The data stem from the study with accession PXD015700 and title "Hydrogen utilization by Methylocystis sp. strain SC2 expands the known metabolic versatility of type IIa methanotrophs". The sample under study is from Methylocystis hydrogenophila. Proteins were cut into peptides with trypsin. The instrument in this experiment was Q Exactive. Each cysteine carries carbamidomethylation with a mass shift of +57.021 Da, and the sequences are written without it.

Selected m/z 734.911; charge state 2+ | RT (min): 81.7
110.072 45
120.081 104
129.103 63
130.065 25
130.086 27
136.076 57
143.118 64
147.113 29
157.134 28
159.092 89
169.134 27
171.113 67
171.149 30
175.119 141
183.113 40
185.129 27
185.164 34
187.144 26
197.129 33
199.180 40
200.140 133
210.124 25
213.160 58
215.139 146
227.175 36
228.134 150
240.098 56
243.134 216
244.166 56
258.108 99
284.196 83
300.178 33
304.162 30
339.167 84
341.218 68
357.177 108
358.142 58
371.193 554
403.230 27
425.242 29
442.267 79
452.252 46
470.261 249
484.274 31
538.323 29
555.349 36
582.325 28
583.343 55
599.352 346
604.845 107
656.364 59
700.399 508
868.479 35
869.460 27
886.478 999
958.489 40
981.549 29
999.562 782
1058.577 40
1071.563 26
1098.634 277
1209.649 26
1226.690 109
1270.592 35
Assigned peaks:
175.119,y1 +R
304.162,y2 +E
403.230,y3 +V
599.352,y5 +PV
700.399,y6 +T
886.478,y7 +W
999.562,y8 +L
1098.634,y9 +V
1226.690,y10 +Q
243.134,b2 +IE
371.193,b3 +Q
470.261,b4 +V
583.343,b5 +L
582.325,y5-NH3
869.460,y7-NH3
981.549,y8-H2O
604.845,y10-H2O^2
452.252,b4-H2O
215.139,a2
442.267,a4
555.349,a5
169.134,internal-PV-CO
185.164,internal-VL-CO
197.129,internal-PV
200.140,internal-QV-CO
213.160,internal-VL
228.134,internal-QV
240.098,internal-EQ-H2O
258.108,internal-EQ
339.167,internal-EQV-H2O
341.218,internal-QVL
357.177,internal-EQV
425.242,internal-PVVE
159.092,immonium W
Matches:
* IEQVLWTPVVER (0.99)
Mods: none
Molecular formula: C68H109N17O19
Intensity explained: 82%
Protein match: EF-P lysine aminoacylase GenX (LMG27198_15170, A0A9W6LRE2)
Location: 332-343